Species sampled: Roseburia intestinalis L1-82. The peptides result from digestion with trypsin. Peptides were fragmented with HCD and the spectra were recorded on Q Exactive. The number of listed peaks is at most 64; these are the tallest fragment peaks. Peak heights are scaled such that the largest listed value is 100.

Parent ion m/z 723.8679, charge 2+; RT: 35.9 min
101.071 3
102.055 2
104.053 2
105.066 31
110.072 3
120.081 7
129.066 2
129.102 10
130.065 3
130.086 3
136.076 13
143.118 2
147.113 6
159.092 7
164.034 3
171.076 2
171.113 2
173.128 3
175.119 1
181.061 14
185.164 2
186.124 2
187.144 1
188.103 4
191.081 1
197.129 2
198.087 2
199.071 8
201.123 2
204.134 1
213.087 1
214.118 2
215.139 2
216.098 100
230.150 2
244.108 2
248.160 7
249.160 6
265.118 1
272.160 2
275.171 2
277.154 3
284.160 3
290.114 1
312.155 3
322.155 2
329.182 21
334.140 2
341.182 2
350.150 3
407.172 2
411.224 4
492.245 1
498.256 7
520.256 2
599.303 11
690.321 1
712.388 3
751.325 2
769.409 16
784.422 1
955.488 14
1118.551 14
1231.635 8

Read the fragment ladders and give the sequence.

The precursor ion (m/z 723.8679, charge 2+) has a neutral mass of 1445.721 Da.

y series, C-terminal end first, starting from the mass of water plus a proton (19.018):
y1 147.113: +128.095 = K
y2 248.160: +101.047 = T
y3 411.224: +163.064 = Y
y4 498.256: +87.032 = S
y5 599.303: +101.047 = T
y6 712.388: +113.085 = L/I
y7 769.409: +57.021 = G
y8 955.488: +186.079 = W
y9 1118.551: +163.063 = Y
y10 1231.635: +113.084 = L/I
What remains between the final y ion and the whole peptide (MH+)? 215.09 = possibly N + T, or Q + S

b ions: N-terminus first, starting mass one proton (1.007):
b2 216.098: +215.091 = possibly N + T, or Q + S
b3 329.182: +113.084 = L/I
b4 492.245: +163.063 = Y

What the steps support is <215.091>LYWGLTSYTK; they leave the rest open. Read L as L or I.

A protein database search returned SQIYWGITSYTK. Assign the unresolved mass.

SQ accounts for the 215.091 gap (calc. 215.091).
Whole peptide: calculated 1445.719 Da, measured 1445.721.

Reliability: 99%
Matched peaks:
m/z 101.071: imm(Q)
m/z 129.102: y1-H2O
m/z 130.086: y1-NH3
m/z 136.076: imm(Y)
m/z 143.118: internal-GI-CO
m/z 147.113: y1
m/z 159.092: imm(W)
m/z 171.113: internal-GI
m/z 187.144: internal-IT-CO
m/z 188.103: a2
m/z 197.129: internal-IT-H2O
m/z 198.087: b2-H2O
m/z 199.071: b2-NH3
m/z 215.139: internal-IT
m/z 216.098: b2
m/z 230.150: y2-H2O
m/z 244.108: internal-WG
m/z 248.160: y2
m/z 249.160: internal-IY-CO
m/z 265.118: internal-YT
m/z 272.160: internal-GIT
m/z 277.154: internal-IY
m/z 312.155: b3-NH3
m/z 322.155: internal-YW-CO
m/z 329.182: b3
m/z 350.150: internal-YW
m/z 407.172: internal-YWG
m/z 411.224: y3
m/z 492.245: b4
m/z 498.256: y4
m/z 520.256: internal-IYWG
m/z 599.303: y5
m/z 712.388: y6
m/z 769.409: y7
m/z 955.488: y8
m/z 1118.551: y9
m/z 1231.635: y10